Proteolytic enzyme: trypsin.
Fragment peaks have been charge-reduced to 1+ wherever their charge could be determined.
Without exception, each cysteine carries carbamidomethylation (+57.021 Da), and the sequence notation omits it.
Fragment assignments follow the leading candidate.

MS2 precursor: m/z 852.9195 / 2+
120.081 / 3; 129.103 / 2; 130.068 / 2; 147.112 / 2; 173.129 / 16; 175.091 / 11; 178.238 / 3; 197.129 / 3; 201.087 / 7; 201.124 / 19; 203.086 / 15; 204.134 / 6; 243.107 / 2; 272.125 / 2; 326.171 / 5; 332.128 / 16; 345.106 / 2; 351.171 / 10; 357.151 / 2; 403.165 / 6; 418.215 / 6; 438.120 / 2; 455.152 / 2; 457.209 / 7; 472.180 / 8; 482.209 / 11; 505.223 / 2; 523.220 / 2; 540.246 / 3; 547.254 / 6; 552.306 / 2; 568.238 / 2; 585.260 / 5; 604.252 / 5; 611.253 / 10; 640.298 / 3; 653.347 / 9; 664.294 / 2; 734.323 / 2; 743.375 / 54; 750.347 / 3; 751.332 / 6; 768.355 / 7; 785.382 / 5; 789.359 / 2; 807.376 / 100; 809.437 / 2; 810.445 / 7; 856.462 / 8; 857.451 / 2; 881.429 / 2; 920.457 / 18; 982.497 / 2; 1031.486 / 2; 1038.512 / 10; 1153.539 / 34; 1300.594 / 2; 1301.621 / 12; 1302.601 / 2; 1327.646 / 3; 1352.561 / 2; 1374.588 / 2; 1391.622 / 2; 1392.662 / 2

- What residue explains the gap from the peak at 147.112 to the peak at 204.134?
  Peak-to-peak difference 57.022; matches glycine (G), residue mass 57.021.

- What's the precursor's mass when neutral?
  Take the m/z, subtract 1.00728, multiply what remains by 2, and you get 1703.824 Da.

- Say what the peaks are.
  129.103 y1-H2O
147.112 y1
173.129 a2
197.129 internal-PV
201.124 b2
204.134 y2
243.107 internal-NQ
326.171 internal-PVE
351.171 y3
357.151 internal-NNQ
418.215 y4-CH4SO
457.209 internal-PVEM
472.180 internal-DNNQ
482.209 y4
547.254 y5-CH4SO
604.252 internal-PVEMM[Oxidation]
611.253 y5
640.298 b6-NH3
743.375 y7-CH4SO
768.355 b7-NH3
785.382 b7
789.359 y7-H2O
807.376 y7
856.462 y8-CH4SO
881.429 b8-NH3
920.457 y8
1031.486 y9-NH3
1374.588 y12-NH3
1391.622 y12

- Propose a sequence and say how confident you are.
  1. SLIDNNQIPVEMM[Oxidation]GK (strong, 95%)

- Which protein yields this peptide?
  Carnitine O-acetyltransferase (LOC113501564, A0A7E5WDR2, Trichoplusia ni), residues 174 to 188.

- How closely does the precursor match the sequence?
  The error is +1.3 ppm relative to the theoretical m/z of 852.9184.

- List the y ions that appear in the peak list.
  y1, y2, y3, y4, y5, y7, y8 and y12.

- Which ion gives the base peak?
  Identity of m/z 807.376: y7 - the last 7 residues (PVEMMGK), charge 1+.